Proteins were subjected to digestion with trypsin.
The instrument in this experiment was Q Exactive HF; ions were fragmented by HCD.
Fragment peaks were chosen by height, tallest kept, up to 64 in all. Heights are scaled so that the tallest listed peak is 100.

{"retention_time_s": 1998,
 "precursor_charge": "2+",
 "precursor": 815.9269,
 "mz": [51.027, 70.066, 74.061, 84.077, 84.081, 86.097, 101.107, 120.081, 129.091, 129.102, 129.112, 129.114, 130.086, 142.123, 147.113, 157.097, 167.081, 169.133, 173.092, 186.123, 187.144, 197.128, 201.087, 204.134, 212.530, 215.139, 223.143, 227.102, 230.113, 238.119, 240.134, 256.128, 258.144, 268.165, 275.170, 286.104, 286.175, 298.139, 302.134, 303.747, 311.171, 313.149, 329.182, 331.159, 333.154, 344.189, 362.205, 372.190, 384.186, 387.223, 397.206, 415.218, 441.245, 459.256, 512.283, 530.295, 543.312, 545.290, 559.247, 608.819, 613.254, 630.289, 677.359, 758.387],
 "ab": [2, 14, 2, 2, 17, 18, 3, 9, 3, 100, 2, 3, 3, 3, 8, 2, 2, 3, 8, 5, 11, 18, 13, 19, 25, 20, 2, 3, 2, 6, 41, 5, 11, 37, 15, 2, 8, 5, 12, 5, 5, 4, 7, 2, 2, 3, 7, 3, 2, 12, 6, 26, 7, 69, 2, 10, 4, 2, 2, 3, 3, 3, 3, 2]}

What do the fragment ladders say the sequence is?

The neutral mass is 1629.839 Da for the 2+ precursor at m/z 815.9269.

y fragments, read from the C-terminus, starting with one water and one proton (19.018):
y1 147.113: +128.095 = K
y2 204.134: +57.021 = G
y3 275.170: +71.036 = A
y4 362.205: +87.035 = S
y5 459.256: +97.051 = P
y6 530.295: +71.039 = A
y7 677.359: +147.064 = F
Whole peptide (MH+) minus the last y ion: 953.49 = a stretch that the mass alone does not identify

b series, N-terminal end first, starting from the mass of a proton (1.007):
b2 215.139: +214.132 = maybe L/I + T; order not shown
b3 286.175: +71.036 = A
b4 415.218: +129.043 = E
b5 543.312: +128.094 = K

Joining the ladders at b 543.312 and y 677.359: 411.18 = a stretch that the mass alone does not identify

Together the steps give {214.132}AEK{411.18}FAPSAGK, with each open stretch written as its mass.

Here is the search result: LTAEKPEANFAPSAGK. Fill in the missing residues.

Gap 214.132 -> LT (214.132)
Gap 411.18 -> PEAN (411.175)
Total: 1629.836 Da calculated, 1629.839 Da from the precursor.

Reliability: firm, 99%
Labelled peaks: 70.066 [imm. P], 74.061 [imm. T], 84.081 [imm. K-NH3], 86.097 [imm. L/I], 101.107 [imm. K], 120.081 [imm. F], 129.102 [y1-H2O], 130.086 [y1-NH3], 147.113 [y1], 173.092 [internal-TA], 186.123 [y2-H2O], 187.144 [a2], 197.128 [b2-H2O], 201.087 [internal-AE], 204.134 [y2], 215.139 [b2], 227.102 [internal-PE], 238.119 [internal-APS-H2O], 256.128 [internal-APS], 258.144 [y3-NH3], 268.165 [b3-H2O], 275.170 [y3], 286.175 [b3], 298.139 [internal-PEA], 302.134 [internal-TAE], 311.171 [internal-AEK-H2O], 313.149 [internal-PSAG], 329.182 [internal-AEK], 333.154 [internal-ANF], 344.189 [y4-H2O], 362.205 [y4], 387.223 [a4], 397.206 [b4-H2O], 415.218 [b4], 441.245 [y5-H2O], 459.256 [y5], 512.283 [y6-H2O], 530.295 [y6], 543.312 [b5], 559.247 [internal-PEANF], 608.819 [y12++], 630.289 [internal-PEANFA], 677.359 [y7]